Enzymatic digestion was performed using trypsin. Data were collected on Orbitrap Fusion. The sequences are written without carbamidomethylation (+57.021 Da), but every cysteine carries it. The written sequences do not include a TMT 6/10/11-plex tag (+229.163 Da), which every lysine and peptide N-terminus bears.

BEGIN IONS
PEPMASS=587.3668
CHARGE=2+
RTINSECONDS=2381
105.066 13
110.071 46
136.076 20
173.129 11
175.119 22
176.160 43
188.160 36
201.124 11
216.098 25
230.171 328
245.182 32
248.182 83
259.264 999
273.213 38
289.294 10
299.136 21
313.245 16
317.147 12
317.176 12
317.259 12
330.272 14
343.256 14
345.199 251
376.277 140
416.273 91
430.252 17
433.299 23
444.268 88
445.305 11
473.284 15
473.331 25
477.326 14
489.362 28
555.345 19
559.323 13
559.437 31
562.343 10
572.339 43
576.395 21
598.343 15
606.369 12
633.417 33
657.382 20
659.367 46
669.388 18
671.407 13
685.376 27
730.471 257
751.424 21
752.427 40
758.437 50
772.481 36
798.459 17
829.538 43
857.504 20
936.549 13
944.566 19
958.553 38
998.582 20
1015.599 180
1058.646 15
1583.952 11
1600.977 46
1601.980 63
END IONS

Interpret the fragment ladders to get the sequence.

At charge 2+, a precursor m/z of 587.3668 gives a neutral mass of 1172.719 Da.

y ladder as read from the C-terminus, with water plus a proton (19.018) as the base:
y1 376.277: +357.259 = K(+229.16)
y2 489.362: +113.085 = L/I
y3 576.395: +87.033 = S
y4 633.417: +57.022 = G
y5 730.471: +97.054 = P
y6 829.538: +99.067 = V
Last y ion to MH+: 344.19 = D with the terminal +229.16

We read the b series from the N-terminus, starting from a proton (1.007):
b1 345.199: +344.192 = D with the terminal +229.16
b2 444.268: +99.069 = V
b4 598.343: +154.075 = a gap that could be G + P
b5 685.376: +87.033 = S
b6 798.459: +113.083 = L/I
Gap from the last b ion to MH+ - H2O: 357.26 = K(+229.16)

The match is DVPGSLK (calculated mass 1172.717 Da). Caveat: nothing in these steps tells L from I.

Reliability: 0.99
Fragment annotation:
230.171  intact tag
345.199  b1
376.277  y1
416.273  a2
444.268  b2
489.362  y2
576.395  y3
598.343  b4
633.417  y4
657.382  a5
685.376  b5
730.471  y5
798.459  b6
829.538  y6